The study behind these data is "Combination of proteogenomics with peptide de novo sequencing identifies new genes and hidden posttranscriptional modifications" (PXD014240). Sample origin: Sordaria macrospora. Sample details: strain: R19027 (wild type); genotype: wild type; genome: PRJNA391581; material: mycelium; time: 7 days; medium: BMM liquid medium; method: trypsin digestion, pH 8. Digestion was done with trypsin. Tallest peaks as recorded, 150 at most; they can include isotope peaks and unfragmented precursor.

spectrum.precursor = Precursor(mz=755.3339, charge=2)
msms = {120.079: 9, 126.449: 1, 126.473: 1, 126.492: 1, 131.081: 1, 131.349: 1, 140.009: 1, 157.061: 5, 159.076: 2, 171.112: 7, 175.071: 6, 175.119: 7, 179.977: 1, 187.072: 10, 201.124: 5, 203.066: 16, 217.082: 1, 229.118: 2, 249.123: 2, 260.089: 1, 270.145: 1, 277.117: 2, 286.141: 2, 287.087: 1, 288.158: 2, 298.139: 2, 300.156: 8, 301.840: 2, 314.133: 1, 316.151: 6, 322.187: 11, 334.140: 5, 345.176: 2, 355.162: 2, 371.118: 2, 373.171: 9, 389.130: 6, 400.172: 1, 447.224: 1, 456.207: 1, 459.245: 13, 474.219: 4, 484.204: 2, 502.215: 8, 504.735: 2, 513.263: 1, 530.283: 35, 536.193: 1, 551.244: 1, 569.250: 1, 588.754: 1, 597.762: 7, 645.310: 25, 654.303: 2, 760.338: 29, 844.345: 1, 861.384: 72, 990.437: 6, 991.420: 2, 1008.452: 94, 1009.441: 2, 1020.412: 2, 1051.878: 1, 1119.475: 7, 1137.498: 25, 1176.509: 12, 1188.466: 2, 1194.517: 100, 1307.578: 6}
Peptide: SDIGEFTDDAHFR
Match probability: 0.99
Formula: C65H92N18O24 | Precursor mass error: +0.0 ppm | Protein: Transketolase-like pyrimidine-binding domain-containing protein (SMACR_04160, A0A8S8ZP83) | Residues: 302-314 | Protein's organism: Sordaria macrospora | Neutral mass: 1508.653 Da | Residues the ladder does not order: S1-D2
Peaks accounted for: [(120.079, "imm. F"), (159.076, "internal GE-28"), (171.112, "internal IG"), (175.071, "a_2"), (175.119, "y_1"), (187.072, "internal GE"), (201.124, "internal DI-28"), (203.066, "b_2"), (217.082, "internal TD"), (229.118, "internal DI"), (249.123, "internal FT"), (277.117, "internal EF"), (286.141, "internal DIG"), (288.158, "a_3"), (298.139, "b_3-18"), (300.156, "internal IGE"), (316.151, "b_3"), (322.187, "y_2"), (334.140, "internal GEF"), (345.176, "a_4"), (355.162, "b_4-18"), (373.171, "b_4"), (447.224, "internal IGEF"), (459.245, "y_3"), (474.219, "a_5"), (484.204, "b_5-18"), (502.215, "b_5"), (504.735, "y_8^2+"), (530.283, "y_4"), (569.250, "y_9^2+"), (588.754, "y_10-18^2+"), (597.762, "y_10^2+"), (645.310, "y_5"), (654.303, "y_11^2+"), (760.338, "y_6"), (861.384, "y_7"), (990.437, "y_8-18"), (991.420, "y_8-17"), (1008.452, "y_8"), (1119.475, "y_9-18"), (1137.498, "y_9"), (1176.509, "y_10-18"), (1194.517, "y_10")]